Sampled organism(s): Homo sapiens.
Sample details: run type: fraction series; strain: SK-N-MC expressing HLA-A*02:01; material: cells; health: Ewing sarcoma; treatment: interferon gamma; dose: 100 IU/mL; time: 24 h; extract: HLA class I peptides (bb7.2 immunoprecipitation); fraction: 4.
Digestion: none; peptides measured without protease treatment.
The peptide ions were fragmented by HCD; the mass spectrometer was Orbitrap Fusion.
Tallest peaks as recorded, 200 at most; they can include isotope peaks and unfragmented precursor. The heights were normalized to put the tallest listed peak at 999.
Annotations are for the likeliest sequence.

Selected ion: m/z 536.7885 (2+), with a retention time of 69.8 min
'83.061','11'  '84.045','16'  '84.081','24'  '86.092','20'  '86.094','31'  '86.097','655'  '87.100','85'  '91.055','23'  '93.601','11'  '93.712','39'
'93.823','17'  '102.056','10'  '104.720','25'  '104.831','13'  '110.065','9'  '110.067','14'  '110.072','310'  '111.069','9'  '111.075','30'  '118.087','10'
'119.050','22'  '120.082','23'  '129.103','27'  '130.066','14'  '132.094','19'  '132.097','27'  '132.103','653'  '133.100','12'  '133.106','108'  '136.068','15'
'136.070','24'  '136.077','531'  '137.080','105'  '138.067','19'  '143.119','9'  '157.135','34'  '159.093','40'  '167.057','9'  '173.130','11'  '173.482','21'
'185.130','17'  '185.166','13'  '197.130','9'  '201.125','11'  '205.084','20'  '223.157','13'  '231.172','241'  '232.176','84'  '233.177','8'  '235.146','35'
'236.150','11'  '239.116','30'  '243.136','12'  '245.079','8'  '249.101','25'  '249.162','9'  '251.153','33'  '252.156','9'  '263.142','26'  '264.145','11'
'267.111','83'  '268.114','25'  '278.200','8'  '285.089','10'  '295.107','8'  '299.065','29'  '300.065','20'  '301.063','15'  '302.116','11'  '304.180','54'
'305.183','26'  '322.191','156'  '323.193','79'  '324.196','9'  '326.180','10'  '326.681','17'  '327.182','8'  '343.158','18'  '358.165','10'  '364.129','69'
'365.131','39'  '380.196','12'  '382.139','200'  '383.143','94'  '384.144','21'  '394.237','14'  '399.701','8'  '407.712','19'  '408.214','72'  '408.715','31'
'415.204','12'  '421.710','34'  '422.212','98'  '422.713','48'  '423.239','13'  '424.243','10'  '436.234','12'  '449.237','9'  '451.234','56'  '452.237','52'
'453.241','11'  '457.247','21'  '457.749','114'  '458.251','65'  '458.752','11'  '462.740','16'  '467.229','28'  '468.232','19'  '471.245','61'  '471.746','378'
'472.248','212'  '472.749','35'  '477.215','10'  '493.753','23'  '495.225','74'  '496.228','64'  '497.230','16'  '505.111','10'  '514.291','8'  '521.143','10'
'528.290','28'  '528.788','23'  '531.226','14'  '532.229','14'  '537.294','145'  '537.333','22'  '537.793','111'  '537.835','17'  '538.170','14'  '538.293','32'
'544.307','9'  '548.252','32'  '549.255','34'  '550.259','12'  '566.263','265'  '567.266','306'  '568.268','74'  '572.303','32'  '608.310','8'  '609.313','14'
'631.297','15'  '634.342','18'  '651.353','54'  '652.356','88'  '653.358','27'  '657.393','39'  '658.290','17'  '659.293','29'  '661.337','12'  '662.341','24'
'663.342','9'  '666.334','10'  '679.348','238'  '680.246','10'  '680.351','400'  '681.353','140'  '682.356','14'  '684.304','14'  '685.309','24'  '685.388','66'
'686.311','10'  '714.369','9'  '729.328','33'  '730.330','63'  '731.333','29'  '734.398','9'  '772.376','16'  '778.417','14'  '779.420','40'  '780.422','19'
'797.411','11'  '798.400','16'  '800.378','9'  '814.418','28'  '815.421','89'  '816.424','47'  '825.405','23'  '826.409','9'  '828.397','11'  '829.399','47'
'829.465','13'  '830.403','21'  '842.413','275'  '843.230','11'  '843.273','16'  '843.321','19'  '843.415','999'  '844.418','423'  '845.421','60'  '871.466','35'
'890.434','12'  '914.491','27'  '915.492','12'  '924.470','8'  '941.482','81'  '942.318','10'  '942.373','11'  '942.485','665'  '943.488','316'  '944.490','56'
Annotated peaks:
132.103  y1
231.172  y2
394.237  y3
185.130  b2
322.191  b3
451.234  b4
566.263  b5
679.348  b6
842.413  b7
421.710  b7^2
941.482  b8
471.245  b8^2
304.180  b3-18
548.252  b5-18
661.337  b6-18
157.135  a2
423.239  a4
651.353  a6
814.418  a7
223.157  int LH-28
235.146  int YV-28
239.116  int HE-28
245.079  int ED
249.101  int HE-18
251.153  int LH
263.142  int YV
267.111  int HE
358.165  int EDI
364.129  int HED-18
380.196  int LHE
382.139  int HED
495.225  int LHED
84.045  E-18 immonium
86.097  L/I immonium
102.056  E immonium
110.072  H immonium
136.077  Y immonium
87.100  L/I immonium 13C
111.075  H immonium 13C
133.106  y1 13C
137.080  Y immonium 13C
232.176  y2 13C
233.177  y2 13C2
236.150  int YV-28 13C
252.156  int LH 13C
264.145  int YV 13C
268.114  int HE 13C
323.193  b3 13C
324.196  b3 13C2
383.143  int HED 13C
384.144  int HED 13C2
Proposed sequence: ALHEDIYVL
Confidence: 99%
PTMs: none
Molecular formula: C50H77N11O15
Precursor error: +2.2 ppm
Source protein: Neuronal cell adhesion molecule (NRCAM, Q92823)
Location: 496-504
Residues whose order the peaks leave open: A1-L2